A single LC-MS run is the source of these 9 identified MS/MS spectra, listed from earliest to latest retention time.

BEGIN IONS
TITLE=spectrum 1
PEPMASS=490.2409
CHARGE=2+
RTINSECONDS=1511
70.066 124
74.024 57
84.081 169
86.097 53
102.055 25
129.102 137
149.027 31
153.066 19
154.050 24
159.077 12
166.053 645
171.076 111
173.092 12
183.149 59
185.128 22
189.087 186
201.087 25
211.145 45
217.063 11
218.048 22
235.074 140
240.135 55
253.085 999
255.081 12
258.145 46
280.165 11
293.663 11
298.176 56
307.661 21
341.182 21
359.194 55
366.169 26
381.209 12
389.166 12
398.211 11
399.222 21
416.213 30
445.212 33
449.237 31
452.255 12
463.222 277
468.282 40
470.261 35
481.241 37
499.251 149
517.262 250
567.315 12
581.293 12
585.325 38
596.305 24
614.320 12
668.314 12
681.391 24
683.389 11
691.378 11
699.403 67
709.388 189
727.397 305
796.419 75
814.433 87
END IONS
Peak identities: 166.053 (y1 +M[Oxidation]), 253.085 (y2 +S), 366.169 (y3 +I), 463.222 (y4 +P), 258.145 (b2 +KE), 359.194 (b3 +T), 416.213 (b4 +G), 517.262 (b5 +T), 614.320 (b6 +P), 307.661 (b6++), 727.397 (b7 +I), 814.433 (b8 +S), 189.087 (y2-CH4SO), 235.074 (y2-H2O), 399.222 (y4-CH4SO), 445.212 (y4-H2O), 240.135 (b2-H2O), 341.182 (b3-H2O), 499.251 (b5-H2O), 596.305 (b6-H2O), 709.388 (b7-H2O), 796.419 (b8-H2O), 699.403 (a7), 481.241 (precursor-H2O++), 159.077 (internal TG), 183.149 (internal PI-CO), 211.145 (internal PI), 280.165 (internal PIS-H2O), 298.176 (internal PIS), 389.166 (internal ETGT), 70.066 (P immonium), 84.081 (K-NH3 immonium), 86.097 (L/I immonium), 102.055 (E immonium)
Best hit: KETGTPISM[Oxidation]
Estimated confidence: 0.99
Mods: oxidation on M9; Precursor mass error: -2.0 ppm; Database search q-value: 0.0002; Taxon: Homo sapiens

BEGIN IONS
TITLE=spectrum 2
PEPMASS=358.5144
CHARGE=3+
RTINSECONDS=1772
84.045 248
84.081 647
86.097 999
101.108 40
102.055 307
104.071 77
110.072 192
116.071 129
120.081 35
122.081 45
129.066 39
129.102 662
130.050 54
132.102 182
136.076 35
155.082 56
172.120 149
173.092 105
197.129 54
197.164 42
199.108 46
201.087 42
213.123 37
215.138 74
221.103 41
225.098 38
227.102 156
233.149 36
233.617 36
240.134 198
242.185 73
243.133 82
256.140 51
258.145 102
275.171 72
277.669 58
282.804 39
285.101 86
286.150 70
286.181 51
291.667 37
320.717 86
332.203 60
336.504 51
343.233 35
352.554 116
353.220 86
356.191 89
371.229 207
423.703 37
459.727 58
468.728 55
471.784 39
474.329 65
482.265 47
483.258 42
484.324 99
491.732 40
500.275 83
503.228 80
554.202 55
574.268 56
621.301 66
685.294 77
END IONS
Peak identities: 132.102 (y1 +L), 356.191 (y3 +HS), 503.228 (y4 +M[Oxidation]), 574.268 (y5 +A), 258.145 (b2 +KE), 371.229 (b3 +I), 500.275 (b4 +E), 685.294 (y6-H2O), 240.134 (b2-H2O), 353.220 (b3-H2O), 482.265 (b4-H2O), 101.108 (a1), 343.233 (a3), 84.045 (E-H2O immonium), 84.081 (K-NH3 immonium), 86.097 (L/I immonium), 102.055 (E immonium), 110.072 (H immonium)
Best hit: KEIEAM[Oxidation]HSL
Estimated confidence: 0.99
Mods: oxidation on M6; Precursor mass error: -0.9 ppm; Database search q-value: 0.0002; Taxon: Homo sapiens

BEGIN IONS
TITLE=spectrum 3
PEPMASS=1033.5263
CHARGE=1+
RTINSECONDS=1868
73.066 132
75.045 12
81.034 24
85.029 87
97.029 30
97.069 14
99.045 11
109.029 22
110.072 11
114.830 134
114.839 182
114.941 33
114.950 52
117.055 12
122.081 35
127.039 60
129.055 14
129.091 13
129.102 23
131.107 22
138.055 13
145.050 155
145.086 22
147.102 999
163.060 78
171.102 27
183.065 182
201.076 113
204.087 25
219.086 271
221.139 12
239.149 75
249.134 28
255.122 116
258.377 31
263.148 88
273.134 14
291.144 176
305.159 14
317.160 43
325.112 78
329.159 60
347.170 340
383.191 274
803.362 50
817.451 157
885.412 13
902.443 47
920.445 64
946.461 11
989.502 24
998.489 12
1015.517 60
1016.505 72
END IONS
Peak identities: 817.451 (y7), 803.362 (b7), 902.443 (b8 +V), 885.412 (b8-NH3), 1015.517 (precursor-H2O), 1016.505 (precursor-NH3)
Best hit: SESTNQRVL
Estimated confidence: 0.90
Mods: none; Precursor mass error: -0.9 ppm; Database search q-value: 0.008

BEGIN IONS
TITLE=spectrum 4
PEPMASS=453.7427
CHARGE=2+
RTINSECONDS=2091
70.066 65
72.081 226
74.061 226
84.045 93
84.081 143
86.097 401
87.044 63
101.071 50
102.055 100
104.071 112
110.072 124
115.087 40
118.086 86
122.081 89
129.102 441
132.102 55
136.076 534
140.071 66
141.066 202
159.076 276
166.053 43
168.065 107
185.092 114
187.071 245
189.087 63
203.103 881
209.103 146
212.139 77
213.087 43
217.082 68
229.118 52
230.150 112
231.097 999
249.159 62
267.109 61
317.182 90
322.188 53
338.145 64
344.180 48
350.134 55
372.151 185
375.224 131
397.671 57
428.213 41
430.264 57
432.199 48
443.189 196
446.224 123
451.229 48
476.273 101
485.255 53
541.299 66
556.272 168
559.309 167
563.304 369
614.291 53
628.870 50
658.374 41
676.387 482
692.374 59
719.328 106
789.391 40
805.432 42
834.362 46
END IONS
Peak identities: 118.086 (y1 +V), 375.224 (y3 +KE), 476.273 (y4 +T), 563.304 (y5 +S), 676.387 (y6 +I), 805.432 (y7 +E), 231.097 (b2 +TE), 344.180 (b3 +I), 789.391 (b7), 229.118 (y2-H2O), 658.374 (y6-H2O), 213.087 (b2-H2O), 74.061 (a1), 203.103 (a2), 189.087 (internal ST), 212.139 (internal TK-H2O), 230.150 (internal TK), 317.182 (internal STK), 430.264 (internal ISTK), 446.224 (internal STKE), 72.081 (V immonium), 84.045 (E-H2O immonium), 84.081 (K-NH3 immonium), 86.097 (L/I immonium), 102.055 (E immonium)
Best hit: TEISTKEV
Estimated confidence: 0.99
Mods: none; Precursor mass error: +0.3 ppm; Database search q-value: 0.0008; Taxon: Homo sapiens

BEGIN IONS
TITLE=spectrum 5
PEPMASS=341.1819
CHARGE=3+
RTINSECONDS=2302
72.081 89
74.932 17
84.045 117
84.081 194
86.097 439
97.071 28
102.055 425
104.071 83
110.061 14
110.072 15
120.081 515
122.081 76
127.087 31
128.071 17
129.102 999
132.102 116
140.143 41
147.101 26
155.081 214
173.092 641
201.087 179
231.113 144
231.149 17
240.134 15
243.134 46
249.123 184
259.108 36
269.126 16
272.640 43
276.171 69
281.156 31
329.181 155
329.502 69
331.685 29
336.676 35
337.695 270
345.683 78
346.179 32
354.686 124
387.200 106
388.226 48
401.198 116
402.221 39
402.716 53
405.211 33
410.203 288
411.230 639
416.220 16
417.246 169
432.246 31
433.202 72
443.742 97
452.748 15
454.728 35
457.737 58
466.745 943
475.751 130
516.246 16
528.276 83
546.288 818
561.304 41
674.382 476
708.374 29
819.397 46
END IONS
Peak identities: 132.102 (y1 +L), 417.246 (y3 +RE), 546.288 (y4 +E), 674.382 (y5 +K), 337.695 (y5++), 411.230 (y6++ +F), 475.751 (y7++ +E), 201.087 (b2 +AE), 243.134 (y2-H2O), 528.276 (y4-H2O), 329.181 (y5-NH3++), 402.221 (y6-H2O++), 402.716 (y6-NH3++), 466.745 (y7-H2O++), 173.092 (a2), 276.171 (internal FK), 387.200 (internal EFK-H2O), 405.211 (internal EFK), 84.045 (E-H2O immonium), 84.081 (K-NH3 immonium), 86.097 (L/I immonium), 102.055 (E immonium), 120.081 (F immonium)
Best hit: AEFKEREL
Estimated confidence: 0.99
Mods: none; Precursor mass error: -0.1 ppm; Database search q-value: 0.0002; Taxon: Homo sapiens

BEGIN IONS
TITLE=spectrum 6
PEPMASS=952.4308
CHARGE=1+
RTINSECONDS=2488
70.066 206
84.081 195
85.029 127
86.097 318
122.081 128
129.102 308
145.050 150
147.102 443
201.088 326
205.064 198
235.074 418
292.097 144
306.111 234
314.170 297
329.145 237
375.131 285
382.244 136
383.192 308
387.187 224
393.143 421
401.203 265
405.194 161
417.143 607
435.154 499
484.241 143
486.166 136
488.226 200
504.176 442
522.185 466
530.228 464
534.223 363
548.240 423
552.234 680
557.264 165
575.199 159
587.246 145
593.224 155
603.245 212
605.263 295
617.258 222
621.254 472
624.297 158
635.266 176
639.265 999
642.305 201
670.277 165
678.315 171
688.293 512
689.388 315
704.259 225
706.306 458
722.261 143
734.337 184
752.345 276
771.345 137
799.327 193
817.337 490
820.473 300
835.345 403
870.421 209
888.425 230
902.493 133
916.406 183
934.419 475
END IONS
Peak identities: 405.194 (y4), 552.234 (y5 +M[Oxidation]), 639.265 (y6 +S), 752.345 (y7 +I), 201.088 (b2 +AE), 314.170 (b3 +I), 401.203 (b4 +S), 548.240 (b5 +M[Oxidation]), 605.263 (b6 +G), 706.306 (b7 +T), 835.345 (b8 +E), 387.187 (y4-H2O), 534.223 (y5-H2O), 621.254 (y6-H2O), 734.337 (y7-H2O), 383.192 (b4-H2O), 484.241 (b5-CH4SO), 530.228 (b5-H2O), 587.246 (b6-H2O), 642.305 (b7-CH4SO), 688.293 (b7-H2O), 817.337 (b8-H2O), 678.315 (a7), 888.425 (precursor-CH4SO), 934.419 (precursor-H2O), 205.064 (internal M[Oxidation]G), 235.074 (internal SM[Oxidation]), 292.097 (internal SM[Oxidation]G), 306.111 (internal M[Oxidation]GT), 393.143 (internal SM[Oxidation]GT), 435.154 (internal M[Oxidation]GTE), 86.097 (L/I immonium)
Best hit: AEISM[Oxidation]GTEV
Estimated confidence: 0.99
Mods: oxidation on M5; Precursor mass error: +1.7 ppm; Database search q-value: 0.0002; Taxon: Homo sapiens

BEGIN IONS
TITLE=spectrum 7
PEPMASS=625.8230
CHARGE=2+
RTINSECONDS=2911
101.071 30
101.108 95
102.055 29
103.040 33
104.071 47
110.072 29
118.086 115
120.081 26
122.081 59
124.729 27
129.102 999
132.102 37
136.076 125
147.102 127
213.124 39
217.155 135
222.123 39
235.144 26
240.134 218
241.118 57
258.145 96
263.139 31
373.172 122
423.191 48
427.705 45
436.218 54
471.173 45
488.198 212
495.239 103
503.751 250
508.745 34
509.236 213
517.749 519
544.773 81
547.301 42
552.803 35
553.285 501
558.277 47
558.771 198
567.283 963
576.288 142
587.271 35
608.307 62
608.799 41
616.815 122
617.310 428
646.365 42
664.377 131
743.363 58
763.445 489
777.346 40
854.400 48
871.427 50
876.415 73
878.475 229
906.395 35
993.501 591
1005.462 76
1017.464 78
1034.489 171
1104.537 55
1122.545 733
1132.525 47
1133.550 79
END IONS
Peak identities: 118.086 (y1 +V), 217.155 (y2 +V), 664.377 (y5 +RQY), 763.445 (y6 +V), 878.475 (y7 +D), 993.501 (y8 +D), 1122.545 (y9 +E), 258.145 (b2 +KE), 373.172 (b3 +D), 488.198 (b4 +D), 587.271 (b5 +V), 743.363 (b6 +R), 871.427 (b7 +Q), 436.218 (b7++), 1034.489 (b8 +Y), 517.749 (b8++), 1133.550 (b9 +V), 567.283 (b9++), 1104.537 (y9-H2O), 240.134 (b2-H2O), 241.118 (b2-NH3), 471.173 (b4-NH3), 854.400 (b7-NH3), 427.705 (b7-NH3++), 1017.464 (b8-NH3), 508.745 (b8-H2O++), 509.236 (b8-NH3++), 558.277 (b9-H2O++), 558.771 (b9-NH3++), 101.108 (a1), 616.815 (precursor-H2O++), 617.310 (precursor-NH3++), 235.144 (internal YV-CO), 263.139 (internal YV), 547.301 (internal VRQY), 101.071 (Q immonium), 102.055 (E immonium), 136.076 (Y immonium)
Best hit: KEDDVRQYVV
Estimated confidence: 0.99
Mods: none; Precursor mass error: +0.9 ppm; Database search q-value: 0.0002; Taxon: Homo sapiens

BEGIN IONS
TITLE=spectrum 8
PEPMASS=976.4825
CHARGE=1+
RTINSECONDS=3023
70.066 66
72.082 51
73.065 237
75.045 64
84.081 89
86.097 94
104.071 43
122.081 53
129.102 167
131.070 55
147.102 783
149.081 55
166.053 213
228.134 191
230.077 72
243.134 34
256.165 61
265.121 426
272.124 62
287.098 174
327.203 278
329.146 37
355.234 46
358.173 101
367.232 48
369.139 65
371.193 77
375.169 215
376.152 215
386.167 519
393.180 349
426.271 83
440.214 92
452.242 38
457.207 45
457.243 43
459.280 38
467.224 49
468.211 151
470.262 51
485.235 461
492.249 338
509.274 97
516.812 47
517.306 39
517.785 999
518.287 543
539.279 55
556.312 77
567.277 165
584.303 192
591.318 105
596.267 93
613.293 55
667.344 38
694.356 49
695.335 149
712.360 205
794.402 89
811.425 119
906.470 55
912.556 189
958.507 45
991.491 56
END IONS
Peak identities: 166.053 (y1 +M[Oxidation]), 265.121 (y2 +V), 393.180 (y3 +Q), 492.249 (y4 +V), 591.318 (y5 +V), 230.077 (b2 +ND), 287.098 (b3 +G), 386.167 (b4 +V), 485.235 (b5 +V), 584.303 (b6 +V), 712.360 (b7 +Q), 811.425 (b8 +V), 375.169 (y3-H2O), 369.139 (b4-NH3), 467.224 (b5-H2O), 468.211 (b5-NH3), 567.277 (b6-NH3), 694.356 (b7-H2O), 695.335 (b7-NH3), 794.402 (b8-NH3), 358.173 (a4), 457.243 (a5), 556.312 (a6), 228.134 (internal VQ), 256.165 (internal GVV), 272.124 (internal DGV), 327.203 (internal VVQ), 355.234 (internal GVVV), 371.193 (internal DGVV), 426.271 (internal VVVQ), 72.082 (V immonium)
Best hit: NDGVVVQVM[Oxidation]
Estimated confidence: 0.90
Mods: oxidation on M9; Precursor mass error: +5.8 ppm; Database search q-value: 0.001; Taxon: Homo sapiens

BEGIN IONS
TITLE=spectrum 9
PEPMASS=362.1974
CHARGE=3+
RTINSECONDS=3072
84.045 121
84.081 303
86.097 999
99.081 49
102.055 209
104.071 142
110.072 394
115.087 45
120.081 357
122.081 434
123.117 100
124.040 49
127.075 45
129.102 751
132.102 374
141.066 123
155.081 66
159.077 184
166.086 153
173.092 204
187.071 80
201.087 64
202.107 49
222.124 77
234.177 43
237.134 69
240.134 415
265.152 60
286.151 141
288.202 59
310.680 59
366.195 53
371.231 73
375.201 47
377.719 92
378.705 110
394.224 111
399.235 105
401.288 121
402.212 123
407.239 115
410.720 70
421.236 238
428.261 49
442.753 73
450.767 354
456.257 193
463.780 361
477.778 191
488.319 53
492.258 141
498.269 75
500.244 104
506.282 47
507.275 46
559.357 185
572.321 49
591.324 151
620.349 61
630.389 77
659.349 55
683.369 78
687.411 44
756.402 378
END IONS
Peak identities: 166.086 (y1 +F), 265.152 (y2 +V), 402.212 (y3 +H), 572.321 (y5 +GI), 659.349 (y6 +S), 756.402 (y7 +P), 378.705 (y7++), 442.753 (y8++ +K), 507.275 (y9++ +E), 201.087 (b2 +AE), 683.369 (b7), 410.720 (b8++ +H), 498.269 (y9-H2O++), 173.092 (a2), 407.239 (internal GIHV), 492.258 (internal PSGIH), 591.324 (internal PSGIHV), 84.045 (E-H2O immonium), 84.081 (K-NH3 immonium), 86.097 (L/I immonium), 102.055 (E immonium), 110.072 (H immonium), 120.081 (F immonium)
Best hit: AEKPSGIHVF
Estimated confidence: 0.99
Mods: none; Precursor mass error: -0.9 ppm; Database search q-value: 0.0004; Taxon: Homo sapiens

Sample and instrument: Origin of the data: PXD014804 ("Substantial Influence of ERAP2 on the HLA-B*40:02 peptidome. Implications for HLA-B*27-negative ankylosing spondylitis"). Sample source (organism): Homo sapiens. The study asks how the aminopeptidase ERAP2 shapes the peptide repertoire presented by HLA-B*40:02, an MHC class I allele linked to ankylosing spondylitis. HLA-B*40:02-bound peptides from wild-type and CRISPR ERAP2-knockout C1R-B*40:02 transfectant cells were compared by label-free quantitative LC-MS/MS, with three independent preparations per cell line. No enzymatic digestion preceded the measurement of these peptides. Acquired on Q Exactive with HCD.